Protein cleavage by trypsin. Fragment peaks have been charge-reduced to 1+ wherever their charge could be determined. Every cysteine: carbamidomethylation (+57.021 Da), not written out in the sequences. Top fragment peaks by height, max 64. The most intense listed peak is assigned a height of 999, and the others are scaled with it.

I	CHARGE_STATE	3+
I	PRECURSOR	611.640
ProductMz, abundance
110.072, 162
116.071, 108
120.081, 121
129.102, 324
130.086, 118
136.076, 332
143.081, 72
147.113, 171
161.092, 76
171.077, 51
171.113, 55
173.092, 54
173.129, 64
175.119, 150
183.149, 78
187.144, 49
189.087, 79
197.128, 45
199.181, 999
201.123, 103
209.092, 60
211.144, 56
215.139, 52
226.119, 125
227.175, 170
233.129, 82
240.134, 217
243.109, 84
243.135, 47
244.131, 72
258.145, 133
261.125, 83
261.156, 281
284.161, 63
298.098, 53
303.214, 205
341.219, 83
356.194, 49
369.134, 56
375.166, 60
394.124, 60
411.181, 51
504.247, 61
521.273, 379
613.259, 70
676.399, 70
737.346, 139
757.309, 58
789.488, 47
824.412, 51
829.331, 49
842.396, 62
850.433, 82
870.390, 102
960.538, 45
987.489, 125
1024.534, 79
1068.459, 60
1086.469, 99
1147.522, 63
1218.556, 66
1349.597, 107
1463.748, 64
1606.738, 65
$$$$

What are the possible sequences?
* LIGSIMACHISEPYNK (secure, 99%)

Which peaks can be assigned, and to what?
147.113 y1+
261.156 y2+
521.273 y4+
737.346 y6+
850.433 y7+
987.489 y8+
1147.522 y9+
1218.556 y10+
1349.597 y11+
1606.738 y14+
227.175 b2+
129.102 y1-H2O+
130.086 y1-NH3+
244.131 y2-NH3+
504.247 y4-NH3+
199.181 a2+
171.113 int. IG
173.129 int. SI-CO
201.123 int. SI
233.129 int. PY-CO
240.134 int. IGS-H2O
258.145 int. IGS
261.125 int. PY
298.098 int. CH
369.134 int. ACH
375.166 int. PYN
411.181 int. CHI
110.072 immonium H
136.076 immonium Y